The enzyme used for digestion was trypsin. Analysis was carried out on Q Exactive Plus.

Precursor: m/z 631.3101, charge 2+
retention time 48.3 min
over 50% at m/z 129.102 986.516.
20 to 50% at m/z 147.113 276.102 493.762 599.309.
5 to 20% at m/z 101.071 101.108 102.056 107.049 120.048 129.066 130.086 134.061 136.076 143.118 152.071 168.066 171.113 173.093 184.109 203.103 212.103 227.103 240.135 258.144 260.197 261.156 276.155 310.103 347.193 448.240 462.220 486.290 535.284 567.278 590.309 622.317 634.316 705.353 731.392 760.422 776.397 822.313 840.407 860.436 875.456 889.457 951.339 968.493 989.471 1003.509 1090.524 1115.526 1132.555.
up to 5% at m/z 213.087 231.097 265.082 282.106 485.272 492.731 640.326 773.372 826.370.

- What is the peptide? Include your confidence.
  * GAM[+15.9949]PEGLKDAEK (near certain, 99%)

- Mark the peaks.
    986.52 y9
  129.10 y1-H2O
  147.11 y1
  276.10 b3
  599.31 p-CH4SO++
  493.76 y9++
  760.42 y7
  347.19 y3
  535.28 y10-CH4SO++
  258.14 y2-H2O
  130.09 y1-NH3
  102.06 Imm-E
  212.10 b3-CH4SO
  129.07 b2
  567.28 y10++
  276.16 y2
  889.46 y8
  462.22 y4
  590.31 y5
  101.11 Imm-K
  101.07 a2
  640.33 internal-PEGLKD

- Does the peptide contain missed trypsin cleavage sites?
  1 found, after K8.